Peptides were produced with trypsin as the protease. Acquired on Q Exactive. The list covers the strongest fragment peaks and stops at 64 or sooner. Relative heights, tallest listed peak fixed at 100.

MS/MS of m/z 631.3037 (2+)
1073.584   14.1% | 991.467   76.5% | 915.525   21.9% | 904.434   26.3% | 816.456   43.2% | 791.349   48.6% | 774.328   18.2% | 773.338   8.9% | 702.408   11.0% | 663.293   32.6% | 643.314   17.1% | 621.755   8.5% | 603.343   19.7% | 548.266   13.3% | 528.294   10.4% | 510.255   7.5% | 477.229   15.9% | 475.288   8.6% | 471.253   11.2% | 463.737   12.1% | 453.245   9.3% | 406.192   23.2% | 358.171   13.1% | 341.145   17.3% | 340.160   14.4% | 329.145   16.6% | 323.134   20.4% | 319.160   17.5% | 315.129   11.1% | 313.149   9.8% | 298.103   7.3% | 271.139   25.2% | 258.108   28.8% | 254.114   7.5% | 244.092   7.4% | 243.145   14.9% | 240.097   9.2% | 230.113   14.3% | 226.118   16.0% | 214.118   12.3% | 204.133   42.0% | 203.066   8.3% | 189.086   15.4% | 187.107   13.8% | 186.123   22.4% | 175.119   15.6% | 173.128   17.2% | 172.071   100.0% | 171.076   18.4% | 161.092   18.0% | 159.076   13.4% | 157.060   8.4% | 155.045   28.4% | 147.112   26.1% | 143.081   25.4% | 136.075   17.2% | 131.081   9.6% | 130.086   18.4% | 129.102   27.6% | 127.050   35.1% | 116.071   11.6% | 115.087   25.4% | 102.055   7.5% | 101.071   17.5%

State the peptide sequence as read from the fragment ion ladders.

Precursor m/z 631.3037 at 2+ works out to 1260.593 Da neutral mass.

y fragments, read from the C-terminus, starting with one water and one proton (19.018):
y1 147.112: +128.094 = K
y2 204.133: +57.021 = G
y3 319.160: +115.027 = D
y4 406.192: +87.032 = S
y5 477.229: +71.037 = A
y6 548.266: +71.037 = A
y7 663.293: +115.027 = D
y8 791.349: +128.056 = Q
y9 904.434: +113.085 = L/I
y10 991.467: +87.033 = S
Step from the last y ion to MH+: 270.13 = possibly N + R (order not shown)

b ions: N-terminus first, starting mass one proton (1.007):
b2 172.071: +171.064 = possibly G + N (order not shown)
b3 271.139: +99.068 = V
b4 358.171: +87.032 = S
b5 471.253: +113.082 = L/I

So far the sequence reads [gap 171.064]VSLQDAASDGK, with masses in place of the unread parts. L is written for L/I.

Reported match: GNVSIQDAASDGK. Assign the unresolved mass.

GN weighs 171.064, for the gap of 171.064.
Whole peptide: calculated 1260.595 Da, measured 1260.593.

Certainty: secure
Fragment annotation: 101.071 (imm Q), 115.087 (internal-AA-CO), 129.102 (y1-H2O), 130.086 (y1-NH3), 131.081 (internal-AS-CO), 143.081 (internal-AA), 147.112 (y1), 155.045 (b2-NH3), 159.076 (internal-AS), 172.071 (b2), 186.123 (y2-H2O), 187.107 (y2-NH3), 203.066 (internal-SD), 204.133 (y2), 214.118 (internal-NV), 230.113 (internal-AAS), 243.145 (a3), 244.092 (internal-QD), 254.114 (b3-NH3), 258.108 (internal-DAA), 271.139 (b3), 315.129 (internal-QDA), 319.160 (y3), 340.160 (b4-H2O), 341.145 (b4-NH3), 358.171 (b4), 406.192 (y4), 453.245 (b5-H2O), 471.253 (b5), 477.229 (y5), 548.266 (y6), 663.293 (y7), 773.338 (y8-H2O), 774.328 (y8-NH3), 791.349 (y8), 904.434 (y9), 991.467 (y10)